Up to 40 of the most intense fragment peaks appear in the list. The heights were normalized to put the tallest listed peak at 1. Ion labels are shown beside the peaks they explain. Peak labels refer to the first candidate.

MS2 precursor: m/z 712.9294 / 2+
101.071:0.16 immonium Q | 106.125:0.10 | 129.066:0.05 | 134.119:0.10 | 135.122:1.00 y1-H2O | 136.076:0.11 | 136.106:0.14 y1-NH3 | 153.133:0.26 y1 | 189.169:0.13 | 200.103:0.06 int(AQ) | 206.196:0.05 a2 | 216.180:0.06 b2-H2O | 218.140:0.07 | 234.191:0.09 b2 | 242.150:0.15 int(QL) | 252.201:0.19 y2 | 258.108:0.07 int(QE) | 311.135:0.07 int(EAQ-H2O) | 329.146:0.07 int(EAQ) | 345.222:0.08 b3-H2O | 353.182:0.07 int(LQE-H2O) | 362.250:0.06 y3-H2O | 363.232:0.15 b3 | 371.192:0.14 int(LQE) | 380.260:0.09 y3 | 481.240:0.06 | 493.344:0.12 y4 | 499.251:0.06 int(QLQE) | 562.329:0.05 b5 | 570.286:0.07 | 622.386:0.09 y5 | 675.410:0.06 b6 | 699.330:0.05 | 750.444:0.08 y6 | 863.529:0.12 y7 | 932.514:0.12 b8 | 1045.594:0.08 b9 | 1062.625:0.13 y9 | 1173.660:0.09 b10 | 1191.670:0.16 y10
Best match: K(+6.02)VEAQLQELQVK(+6.02)
Chance of being right: 99%
Modified residues: a heavy SILAC label on K1 and a heavy SILAC label on K12
Formula: C50[13C]12H109N17O20
Calculated monoisotopic mass: 1423.8437 Da
From protein: Myosin-9 (Myh9, Q8VDD5)

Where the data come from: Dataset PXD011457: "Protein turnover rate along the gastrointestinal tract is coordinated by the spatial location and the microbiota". Derived from Mus musculus. Proteins were subjected to digestion with trypsin. Fragmentation: HCD.